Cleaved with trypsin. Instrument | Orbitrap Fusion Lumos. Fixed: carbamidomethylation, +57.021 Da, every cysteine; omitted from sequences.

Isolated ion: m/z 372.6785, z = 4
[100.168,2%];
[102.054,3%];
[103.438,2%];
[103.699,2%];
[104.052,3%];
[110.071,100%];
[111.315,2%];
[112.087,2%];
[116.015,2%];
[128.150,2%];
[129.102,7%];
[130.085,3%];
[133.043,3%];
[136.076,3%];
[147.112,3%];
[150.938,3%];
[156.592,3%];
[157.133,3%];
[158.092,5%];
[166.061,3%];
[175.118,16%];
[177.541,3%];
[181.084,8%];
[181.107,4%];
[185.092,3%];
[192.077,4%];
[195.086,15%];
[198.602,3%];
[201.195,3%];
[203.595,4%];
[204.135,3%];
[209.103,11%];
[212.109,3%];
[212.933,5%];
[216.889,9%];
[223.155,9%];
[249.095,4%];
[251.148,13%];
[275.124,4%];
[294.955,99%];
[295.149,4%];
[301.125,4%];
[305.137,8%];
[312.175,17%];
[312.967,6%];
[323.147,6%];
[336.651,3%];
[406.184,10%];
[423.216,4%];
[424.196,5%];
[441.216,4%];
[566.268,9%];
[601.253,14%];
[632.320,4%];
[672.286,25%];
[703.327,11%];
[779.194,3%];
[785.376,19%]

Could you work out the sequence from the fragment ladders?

Precursor m/z 372.6785, charge 4+, neutral mass 1486.685 Da.

y series, reading in from the C-terminus, initial value water plus a proton (19.018):
y1 175.118: +156.100 = R
y2 312.175: +137.057 = H
y3 441.216: +129.041 = E
y4 601.253: +160.037 = C(+57.02)
y5 672.286: +71.033 = A
y6 785.376: +113.090 = L/I
MH+ - last y ion: 702.32 = a stretch that the mass alone does not identify

Start at 1.007 (a proton) and follow the b series from the N-terminus:
b2 195.086: +194.079 = possibly G + H
b3 323.147: +128.061 = Q
b4 424.196: +101.049 = T
b6 566.268: +142.072 = maybe A + A
b7 703.327: +137.059 = H

Partial sequence: [194.079]QT[142.072]HLACEHR. Read L as L or I.

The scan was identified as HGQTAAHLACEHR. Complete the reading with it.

HG accounts for the 194.079 gap (calc. 194.080).
AA accounts for the 142.072 gap (calc. 142.074).
Whole peptide: calculated 1486.685 Da, measured 1486.685.

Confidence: 99%
Annotation:
110.071 immonium H
672.286 y5+
785.376 y6+
312.175 y2+
175.118 y1+
195.086 b2+
601.253 y4+
251.148 int(HL)
209.103 int(AH)
703.327 b7+
406.184 b4-H2O+
223.155 int(HL-CO)
566.268 b6+
305.137 b3-H2O+
323.147 b3+
424.196 b4+
158.092 y1-NH3+
181.107 int(AH-CO)
295.149 a3+
441.216 y3+
301.125 y4++
203.595 b4-H2O++
275.124 b6-NH3++
423.216 y3-H2O+
133.043 immonium C(cam)
336.651 y5++
156.592 y2++
212.109 y3-H2O++
102.054 immonium E
112.087 immonium R-NH3